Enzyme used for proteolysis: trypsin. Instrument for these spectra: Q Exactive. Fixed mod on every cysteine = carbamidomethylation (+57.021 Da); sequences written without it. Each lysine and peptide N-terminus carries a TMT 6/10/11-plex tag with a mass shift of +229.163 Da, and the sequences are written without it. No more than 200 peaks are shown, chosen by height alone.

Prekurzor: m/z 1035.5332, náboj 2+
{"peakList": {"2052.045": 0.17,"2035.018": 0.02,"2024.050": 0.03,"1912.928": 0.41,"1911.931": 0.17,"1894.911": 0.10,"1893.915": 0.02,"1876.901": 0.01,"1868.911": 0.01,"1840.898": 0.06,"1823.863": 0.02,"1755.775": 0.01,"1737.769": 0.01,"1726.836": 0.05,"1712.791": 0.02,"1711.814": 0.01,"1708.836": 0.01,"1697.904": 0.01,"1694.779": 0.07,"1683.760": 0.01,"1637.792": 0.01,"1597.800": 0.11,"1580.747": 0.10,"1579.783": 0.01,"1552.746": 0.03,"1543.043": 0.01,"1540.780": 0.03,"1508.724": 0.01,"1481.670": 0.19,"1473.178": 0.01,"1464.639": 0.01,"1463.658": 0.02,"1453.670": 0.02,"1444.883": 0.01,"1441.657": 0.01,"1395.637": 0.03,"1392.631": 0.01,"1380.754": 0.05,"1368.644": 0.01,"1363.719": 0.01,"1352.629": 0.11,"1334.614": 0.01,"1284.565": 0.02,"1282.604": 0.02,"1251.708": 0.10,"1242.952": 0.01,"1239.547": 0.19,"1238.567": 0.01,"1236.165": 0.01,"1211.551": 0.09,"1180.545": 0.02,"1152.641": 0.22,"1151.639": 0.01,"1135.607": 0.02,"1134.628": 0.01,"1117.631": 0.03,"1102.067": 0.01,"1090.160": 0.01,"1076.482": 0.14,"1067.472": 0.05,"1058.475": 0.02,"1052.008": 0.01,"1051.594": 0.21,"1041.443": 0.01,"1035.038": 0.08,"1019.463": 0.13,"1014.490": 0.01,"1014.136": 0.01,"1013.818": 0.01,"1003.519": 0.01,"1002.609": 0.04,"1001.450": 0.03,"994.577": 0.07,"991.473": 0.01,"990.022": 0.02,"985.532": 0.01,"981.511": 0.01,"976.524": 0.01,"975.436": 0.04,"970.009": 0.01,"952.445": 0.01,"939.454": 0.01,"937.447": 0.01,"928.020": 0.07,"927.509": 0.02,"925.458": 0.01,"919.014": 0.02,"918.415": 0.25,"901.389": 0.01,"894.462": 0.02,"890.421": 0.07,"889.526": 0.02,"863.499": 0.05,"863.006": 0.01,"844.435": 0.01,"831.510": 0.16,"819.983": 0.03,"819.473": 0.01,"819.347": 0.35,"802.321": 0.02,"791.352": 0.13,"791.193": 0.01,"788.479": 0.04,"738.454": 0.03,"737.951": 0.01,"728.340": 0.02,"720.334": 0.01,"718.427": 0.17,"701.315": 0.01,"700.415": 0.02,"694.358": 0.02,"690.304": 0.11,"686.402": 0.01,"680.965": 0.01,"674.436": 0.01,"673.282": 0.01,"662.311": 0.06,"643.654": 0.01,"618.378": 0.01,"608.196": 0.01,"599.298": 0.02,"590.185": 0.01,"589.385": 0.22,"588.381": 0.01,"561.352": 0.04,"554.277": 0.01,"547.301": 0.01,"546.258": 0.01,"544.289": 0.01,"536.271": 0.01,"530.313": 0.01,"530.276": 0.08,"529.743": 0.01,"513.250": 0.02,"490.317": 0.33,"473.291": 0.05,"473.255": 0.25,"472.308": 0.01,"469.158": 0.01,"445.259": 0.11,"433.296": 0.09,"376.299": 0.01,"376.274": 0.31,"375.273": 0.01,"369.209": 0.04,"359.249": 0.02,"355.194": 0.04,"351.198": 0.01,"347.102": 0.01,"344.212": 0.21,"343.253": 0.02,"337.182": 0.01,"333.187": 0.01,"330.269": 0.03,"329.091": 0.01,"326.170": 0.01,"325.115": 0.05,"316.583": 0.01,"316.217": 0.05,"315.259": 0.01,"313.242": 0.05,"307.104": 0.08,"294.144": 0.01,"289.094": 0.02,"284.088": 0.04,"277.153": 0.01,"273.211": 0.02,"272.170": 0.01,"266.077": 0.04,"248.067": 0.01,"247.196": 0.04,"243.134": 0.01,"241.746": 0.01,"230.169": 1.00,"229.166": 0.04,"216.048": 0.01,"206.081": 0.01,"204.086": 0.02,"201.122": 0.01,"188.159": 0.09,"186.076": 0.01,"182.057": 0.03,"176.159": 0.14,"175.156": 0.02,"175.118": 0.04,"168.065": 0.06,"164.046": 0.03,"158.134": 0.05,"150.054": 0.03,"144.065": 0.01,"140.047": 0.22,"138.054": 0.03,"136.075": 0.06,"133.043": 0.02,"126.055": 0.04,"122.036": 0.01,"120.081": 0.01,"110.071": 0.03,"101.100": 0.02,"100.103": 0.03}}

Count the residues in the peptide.
The peptide has 14 residues.

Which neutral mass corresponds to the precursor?
A neutral mass of 2069.052 Da follows from (m/z − 1.00728) × 2.

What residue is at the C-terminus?
Lysine, symbol K.

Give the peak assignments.
133.043 [imm(C(cam))], 136.075 [imm(Y)], 201.122 [int VT], 230.169 [cleaved tag], 243.134 [int LE], 277.153 [int YL], 316.217 [a1], 329.091 [int EGC-H2O], 344.212 [b1], 347.102 [int EGC], 359.249 [y1-NH3], 376.274 [y1], 445.259 [a2], 472.308 [y2-H2O], 473.255 [b2], 473.291 [y2-NH3], 490.317 [y2], 513.250 [b3-NH3], 530.276 [b3], 589.385 [y3], 662.311 [a4], 673.282 [b4-NH3], 690.304 [b4], 700.415 [y4-H2O], 718.427 [y4], 791.352 [a5], 802.321 [b5-NH3], 819.347 [b5], 831.510 [y5], 890.421 [a6], 901.389 [b6-NH3], 918.415 [b6], 991.473 [a7], 994.577 [y6], 1001.450 [b7-H2O], 1019.463 [b7], 1051.594 [y7], 1058.475 [b8-H2O], 1076.482 [b8], 1134.628 [y8-H2O], 1135.607 [y8-NH3], 1152.641 [y8], 1211.551 [a9], 1239.547 [b9], 1251.708 [y9], 1334.614 [b10-H2O], 1352.629 [b10], 1363.719 [y10-NH3], 1380.754 [y10], 1453.670 [a11], 1463.658 [b11-H2O], 1464.639 [b11-NH3], 1481.670 [b11], 1540.780 [y11], 1552.746 [a12], 1579.783 [y12-H2O], 1580.747 [b12], 1597.800 [y12], 1694.779 [b13], 1708.836 [y13-H2O], 1726.836 [y13]

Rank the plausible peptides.
NEGCEVTGYLEVNK (0.99)

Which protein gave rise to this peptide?
Endoplasmic reticulum-Golgi intermediate compartment protein 3 (NEMVEDRAFT_v1g164913, A7S0G7), residues 199 to 212.

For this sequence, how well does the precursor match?
Calculated m/z 1035.5325 implies an error of +0.6 ppm.

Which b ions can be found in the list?
b1, b2, b3, b4, b5, b6, b7, b8, b9, b10, b11, b12 and b13.